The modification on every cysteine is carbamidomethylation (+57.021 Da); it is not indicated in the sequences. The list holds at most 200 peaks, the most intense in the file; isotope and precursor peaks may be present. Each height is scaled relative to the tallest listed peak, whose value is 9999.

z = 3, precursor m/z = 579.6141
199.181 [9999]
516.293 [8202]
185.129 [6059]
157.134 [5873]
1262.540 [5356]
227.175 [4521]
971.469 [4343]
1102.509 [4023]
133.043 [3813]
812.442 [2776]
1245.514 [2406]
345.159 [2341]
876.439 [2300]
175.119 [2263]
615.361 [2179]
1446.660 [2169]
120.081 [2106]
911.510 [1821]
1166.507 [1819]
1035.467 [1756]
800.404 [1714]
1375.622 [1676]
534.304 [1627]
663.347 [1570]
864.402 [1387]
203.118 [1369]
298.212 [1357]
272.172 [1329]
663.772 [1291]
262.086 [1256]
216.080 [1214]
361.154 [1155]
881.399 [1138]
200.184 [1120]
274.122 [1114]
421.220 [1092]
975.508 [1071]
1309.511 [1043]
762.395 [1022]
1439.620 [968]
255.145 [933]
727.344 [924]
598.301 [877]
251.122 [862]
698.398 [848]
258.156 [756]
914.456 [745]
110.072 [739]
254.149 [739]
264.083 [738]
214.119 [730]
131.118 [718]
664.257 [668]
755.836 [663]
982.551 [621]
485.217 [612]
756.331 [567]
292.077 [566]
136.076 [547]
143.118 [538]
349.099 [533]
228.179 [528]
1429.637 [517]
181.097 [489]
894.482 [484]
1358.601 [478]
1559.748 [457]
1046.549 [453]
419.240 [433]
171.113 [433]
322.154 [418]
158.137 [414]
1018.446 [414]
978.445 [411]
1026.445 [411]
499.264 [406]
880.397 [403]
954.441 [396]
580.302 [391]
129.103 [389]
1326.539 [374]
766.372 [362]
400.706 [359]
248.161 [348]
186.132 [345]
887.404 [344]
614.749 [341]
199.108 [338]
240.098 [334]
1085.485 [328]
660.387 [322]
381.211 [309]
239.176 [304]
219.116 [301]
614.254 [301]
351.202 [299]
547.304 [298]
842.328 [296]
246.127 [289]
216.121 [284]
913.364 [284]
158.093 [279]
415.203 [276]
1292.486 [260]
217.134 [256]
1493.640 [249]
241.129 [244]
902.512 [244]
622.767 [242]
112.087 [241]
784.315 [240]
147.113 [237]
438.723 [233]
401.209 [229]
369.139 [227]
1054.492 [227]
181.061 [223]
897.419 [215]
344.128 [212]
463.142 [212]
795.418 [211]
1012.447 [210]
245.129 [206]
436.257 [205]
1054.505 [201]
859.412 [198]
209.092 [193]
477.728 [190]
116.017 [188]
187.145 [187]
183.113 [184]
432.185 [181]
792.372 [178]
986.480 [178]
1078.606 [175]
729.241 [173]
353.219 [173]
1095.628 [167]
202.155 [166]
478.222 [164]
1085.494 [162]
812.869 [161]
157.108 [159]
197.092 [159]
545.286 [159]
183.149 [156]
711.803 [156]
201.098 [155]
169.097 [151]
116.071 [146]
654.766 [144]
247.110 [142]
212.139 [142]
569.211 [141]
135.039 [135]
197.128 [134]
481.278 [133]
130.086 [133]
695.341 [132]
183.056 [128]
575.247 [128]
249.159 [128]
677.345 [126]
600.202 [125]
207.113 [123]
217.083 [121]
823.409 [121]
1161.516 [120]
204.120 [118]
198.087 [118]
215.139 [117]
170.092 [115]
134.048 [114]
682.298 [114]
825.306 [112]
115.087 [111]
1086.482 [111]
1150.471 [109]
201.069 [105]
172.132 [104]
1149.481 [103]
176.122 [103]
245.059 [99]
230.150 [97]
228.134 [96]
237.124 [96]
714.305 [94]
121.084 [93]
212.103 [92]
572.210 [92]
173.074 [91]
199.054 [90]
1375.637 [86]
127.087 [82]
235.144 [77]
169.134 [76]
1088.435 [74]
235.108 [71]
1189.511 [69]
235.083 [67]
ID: ILALCMGNHELYM[+15.9949]R
Match confidence: 0.99
Runners-up: none
PTMs: oxidation on M13 | Monoisotopic mass: 1735.8208 Da | Share of listed intensity explained: 46% | Residues whose order the peaks leave open: none
Matched peaks: 175.119 y(1); 322.154 y(2); 485.217 y(3); 598.301 y(4); 727.344 y(5); 864.402 y(6); 978.445 y(7); 1035.467 y(8); 1166.507 y(9); 1326.539 y(10); 663.772 y(10)++; 1439.620 y(11); 755.836 y(12)++; 227.175 b(2); 298.212 b(3); 157.108 y(1)-H2O; 158.093 y(1)-NH3; 258.156 y(2)-CH4SO; 421.220 y(3)-CH4SO; 534.304 y(4)-CH4SO; 663.347 y(5)-CH4SO; 800.404 y(6)-CH4SO; 971.469 y(8)-CH4SO; 1018.446 y(8)-NH3; 1102.509 y(9)-CH4SO; 1149.481 y(9)-NH3; 575.247 y(9)-NH3++; 1262.540 y(10)-CH4SO; 1309.511 y(10)-NH3; 654.766 y(10)-H2O++; 1375.622 y(11)-CH4SO; 711.803 y(11)-NH3++; 1446.660 y(12)-CH4SO; 1493.640 y(12)-NH3; 1559.748 y(13)-CH4SO; 199.181 a(2); 345.159 ALC internal; 349.099 CMG internal; 463.142 CMGN internal; 110.072 H immonium; 112.087 R-NH3 immonium; 133.043 C(cam) immonium; 136.076 Y immonium; 134.048 C(cam) immonium isotope; 176.122 y(1) isotope; 200.184 a(2) isotope; 228.179 b(2) isotope; 756.331 y(12)++ isotope

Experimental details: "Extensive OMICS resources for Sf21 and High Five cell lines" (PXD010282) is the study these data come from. Organisms in this study: Spodoptera frugiperda and Trichoplusia ni. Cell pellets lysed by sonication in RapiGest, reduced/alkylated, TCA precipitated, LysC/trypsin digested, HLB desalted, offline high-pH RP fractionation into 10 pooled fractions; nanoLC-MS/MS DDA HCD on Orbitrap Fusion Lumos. Experimental condition: strain: Sf21; material: cells; extract: tryptic peptides, high pH reversed-phase prefractionated; method: MaxQuant Andromeda peak list, HCD FTMS. Proteins were cut into peptides with trypsin. Where isotope peaks gave a fragment's charge, it was converted to its singly charged m/z.